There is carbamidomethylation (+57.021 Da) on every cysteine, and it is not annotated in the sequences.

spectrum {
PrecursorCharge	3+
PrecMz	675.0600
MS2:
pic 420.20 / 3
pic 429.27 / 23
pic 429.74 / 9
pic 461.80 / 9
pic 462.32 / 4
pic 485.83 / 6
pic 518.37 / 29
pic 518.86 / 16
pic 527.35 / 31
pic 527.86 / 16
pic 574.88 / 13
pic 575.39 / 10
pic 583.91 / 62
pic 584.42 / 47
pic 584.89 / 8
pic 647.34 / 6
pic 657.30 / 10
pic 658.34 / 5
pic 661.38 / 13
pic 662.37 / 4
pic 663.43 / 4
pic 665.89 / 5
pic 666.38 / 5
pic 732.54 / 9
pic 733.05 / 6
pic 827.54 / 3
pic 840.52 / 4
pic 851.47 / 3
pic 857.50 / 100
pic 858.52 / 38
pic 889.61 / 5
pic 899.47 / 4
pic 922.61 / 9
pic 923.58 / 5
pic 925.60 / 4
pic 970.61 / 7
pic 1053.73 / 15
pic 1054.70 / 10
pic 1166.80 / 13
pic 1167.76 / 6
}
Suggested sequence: ATIRNLALSLLPVTENAAR (prob. 90%)
Modified residues: none; Calculated monoisotopic mass: 2022.1586 Da; Explained intensity: 70%; Bond coverage: 5 of 18; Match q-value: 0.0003; Protein: Fructose-1,6-bisphosphatase (BAE27_14775, A0A1E7YJ03); Organism: Acidithiobacillus caldus; Neutral mass: 2022.158 Da
Peaks accounted for:
429.27,y(8)++
461.80,b(9)-H2O++
485.83,y(9)++
518.37,b(10)-H2O++
527.35,b(10)++
574.88,b(11)-H2O++
583.91,b(11)++
661.38,y(6)+
662.37,y(6)+ isotope
732.54,b(14)++
840.52,y(8)-NH3+
857.50,y(8)+
858.52,y(8)+ isotope
889.61,b(17)++
922.61,b(9)-H2O+
970.61,y(9)+
1053.73,b(10)+
1054.70,b(10)+ isotope
1166.80,b(11)+
1167.76,b(11)+ isotope

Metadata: The material is from Acidithiobacillus caldus. Sample conditions: material: planktonic cells. Digest: trypsin. Instrument for these spectra: LTQ Orbitrap Elite. Expect fragment mass errors of up to 0.5 m/z.